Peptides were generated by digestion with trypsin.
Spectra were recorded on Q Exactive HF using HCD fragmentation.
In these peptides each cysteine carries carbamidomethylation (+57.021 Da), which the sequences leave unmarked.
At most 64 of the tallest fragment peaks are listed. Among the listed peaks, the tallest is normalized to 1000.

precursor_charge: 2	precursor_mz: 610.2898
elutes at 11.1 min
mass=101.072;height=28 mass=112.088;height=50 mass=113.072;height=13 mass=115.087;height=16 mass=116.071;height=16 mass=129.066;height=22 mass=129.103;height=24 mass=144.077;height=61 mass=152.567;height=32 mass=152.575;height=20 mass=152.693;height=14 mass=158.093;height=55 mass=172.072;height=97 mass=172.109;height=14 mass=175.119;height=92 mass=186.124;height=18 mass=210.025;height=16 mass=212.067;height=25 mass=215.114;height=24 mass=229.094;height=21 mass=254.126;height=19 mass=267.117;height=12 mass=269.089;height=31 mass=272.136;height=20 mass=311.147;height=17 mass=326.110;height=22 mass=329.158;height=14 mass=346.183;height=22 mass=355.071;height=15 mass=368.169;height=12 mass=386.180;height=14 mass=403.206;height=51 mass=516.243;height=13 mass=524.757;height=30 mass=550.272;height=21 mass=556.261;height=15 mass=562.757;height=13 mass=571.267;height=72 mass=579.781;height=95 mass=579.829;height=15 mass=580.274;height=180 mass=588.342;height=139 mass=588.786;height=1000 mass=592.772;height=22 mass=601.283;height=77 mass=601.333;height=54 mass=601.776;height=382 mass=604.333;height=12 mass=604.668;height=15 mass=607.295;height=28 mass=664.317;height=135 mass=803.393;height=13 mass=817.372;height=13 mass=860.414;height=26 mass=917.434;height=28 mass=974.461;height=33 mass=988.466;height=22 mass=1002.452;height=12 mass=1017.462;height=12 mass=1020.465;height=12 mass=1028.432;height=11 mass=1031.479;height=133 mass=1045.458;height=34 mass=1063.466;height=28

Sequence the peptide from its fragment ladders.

The neutral mass of the precursor (m/z 610.2898, 2+) is 1218.565 Da.

y ladder from the C-terminus, baseline water + proton = 19.018:
y1 175.119: +156.101 = R
y? 346.183: +171.064 = tentatively G + N, order unknown
y? 403.206: +57.023 = G
y? 550.272: +147.066 = F
y? 607.295: +57.023 = G
y? 664.317: +57.022 = G
Going from the last y ion to the whole peptide (MH+): 555.26 = a stretch that the mass alone does not identify

b-ion series, N-terminus onward, starting at 1.007 (a proton):
b? 172.072: +171.065 = tentatively G + N, order unknown
b? 229.094: +57.022 = G
b? 556.261: +327.167 = a stretch that the mass alone does not identify
b? 817.372: +261.111 = tentatively F + N, order unknown
b? 1045.458: +228.086 = tentatively M + P, or N + N, order unknown
Last b -> MH+ - H2O (whole peptide): 156.10 = R

Result: [gap 171.065]G[gap 327.167]GGFG[gap 171.064]R, incomplete where a mass is shown.

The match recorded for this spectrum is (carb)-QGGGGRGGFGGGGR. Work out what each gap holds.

The gap of 171.065 is (carb)-Q, calculated 171.064.
The gap of 327.167 is GGGR, calculated 327.166.
The gap of 171.064 is GGG, calculated 171.064.
Whole peptide: calculated 1218.560 Da, measured 1218.565.

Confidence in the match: highly likely
Fragment matches: 601.776 [prec-NH3²⁺]; 664.317 [y8]; 1031.479 [y13-NH3]; 172.072 [b1]; 175.119 [y1]; 601.283 [prec-H2O²⁺]; 144.077 [a1]; 158.093 [y1-NH3]; 403.206 [y5]; 112.088 [R-NH3 immonium]; 1045.458 [b13]; 974.461 [y12-NH3]; 269.089 [b3-NH3]; 524.757 [y13²⁺]; 101.072 [Q immonium]; 917.434 [y11-NH3]; 607.295 [y7]; 860.414 [y10-NH3]; 212.067 [b2-NH3]; 215.114 [y2-NH3]; 346.183 [y4]; 326.110 [b4-NH3]; 550.272 [y6]; 229.094 [b2]; 272.136 [y3-NH3]; 556.261 [b6]; 386.180 [y5-NH3]; 329.158 [y4-NH3]; 803.393 [y9-NH3]; 817.372 [b9]; 516.243 [y13-NH3²⁺]; 1017.462 [a13]; 1028.432 [b13-NH3]